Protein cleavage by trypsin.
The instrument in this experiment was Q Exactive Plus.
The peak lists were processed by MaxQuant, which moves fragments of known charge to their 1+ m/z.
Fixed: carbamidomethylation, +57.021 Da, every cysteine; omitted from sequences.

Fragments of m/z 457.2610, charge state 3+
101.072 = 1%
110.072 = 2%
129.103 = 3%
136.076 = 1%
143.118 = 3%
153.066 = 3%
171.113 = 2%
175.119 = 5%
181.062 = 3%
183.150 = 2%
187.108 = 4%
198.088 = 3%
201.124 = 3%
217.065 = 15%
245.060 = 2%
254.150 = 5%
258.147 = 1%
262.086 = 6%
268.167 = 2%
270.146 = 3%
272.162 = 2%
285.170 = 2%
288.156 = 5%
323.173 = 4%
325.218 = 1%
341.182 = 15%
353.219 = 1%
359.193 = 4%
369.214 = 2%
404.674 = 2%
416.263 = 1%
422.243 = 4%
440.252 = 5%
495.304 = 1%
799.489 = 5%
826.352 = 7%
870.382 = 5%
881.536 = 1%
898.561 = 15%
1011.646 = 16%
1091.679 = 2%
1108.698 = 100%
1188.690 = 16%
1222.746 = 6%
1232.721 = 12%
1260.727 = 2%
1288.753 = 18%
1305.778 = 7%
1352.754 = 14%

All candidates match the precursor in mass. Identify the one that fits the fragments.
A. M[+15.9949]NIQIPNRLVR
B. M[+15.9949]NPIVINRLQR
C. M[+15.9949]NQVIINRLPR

Answer: B

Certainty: 0.99
Annotation:
y9	1108.70
y8	1011.65
y7	898.56
y10	1222.75
b2	262.09
y6	799.49
y1	175.12
b2-CH4SO	198.09
y9-NH3	1091.68
b2-NH3	245.06
y2-H2O	285.17
y7-NH3	881.54
imm Q	101.07
y3	416.26